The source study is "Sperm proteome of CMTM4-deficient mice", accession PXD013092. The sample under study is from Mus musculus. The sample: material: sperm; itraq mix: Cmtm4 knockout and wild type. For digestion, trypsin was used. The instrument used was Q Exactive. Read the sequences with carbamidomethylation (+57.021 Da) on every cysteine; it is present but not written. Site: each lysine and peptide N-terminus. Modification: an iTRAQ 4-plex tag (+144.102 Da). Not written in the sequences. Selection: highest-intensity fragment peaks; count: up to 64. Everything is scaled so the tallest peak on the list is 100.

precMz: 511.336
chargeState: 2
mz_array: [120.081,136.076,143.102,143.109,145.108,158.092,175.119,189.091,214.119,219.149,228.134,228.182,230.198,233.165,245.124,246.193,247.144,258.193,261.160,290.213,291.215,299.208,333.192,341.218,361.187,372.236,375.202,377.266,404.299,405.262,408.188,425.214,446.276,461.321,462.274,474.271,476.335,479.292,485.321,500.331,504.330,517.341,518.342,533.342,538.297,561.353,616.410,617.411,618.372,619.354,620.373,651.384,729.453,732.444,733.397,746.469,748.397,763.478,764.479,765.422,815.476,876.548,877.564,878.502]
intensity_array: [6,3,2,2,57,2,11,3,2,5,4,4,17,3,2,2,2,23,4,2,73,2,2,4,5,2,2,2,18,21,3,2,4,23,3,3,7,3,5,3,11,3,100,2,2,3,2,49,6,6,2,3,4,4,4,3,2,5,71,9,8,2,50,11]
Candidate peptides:
* IFVGGIK (0.40)
* LFVGGIK (0.40)
* LFVGGLK (0.15)
Mass alone cannot separate the I and L versions.
Neutral mass: 1020.657 Da
Peak assignments for the leading candidate: 291.215 is y1 | 404.299 is y2 | 461.321 is y3 | 518.342 is y4 | 617.411 is y5 | 764.479 is y6 | 258.193 is b1 | 405.262 is b2 | 504.330 is b3 | 561.353 is b4 | 618.372 is b5 | 500.331 is y4-H2O | 230.198 is a1 | 377.266 is a2 | 476.335 is a3 | 214.119 is internal VGG | 219.149 is internal FV-CO | 228.134 is internal GGI | 247.144 is internal FV | 361.187 is internal FVGG | 120.081 is F immonium | 145.108 is whole tag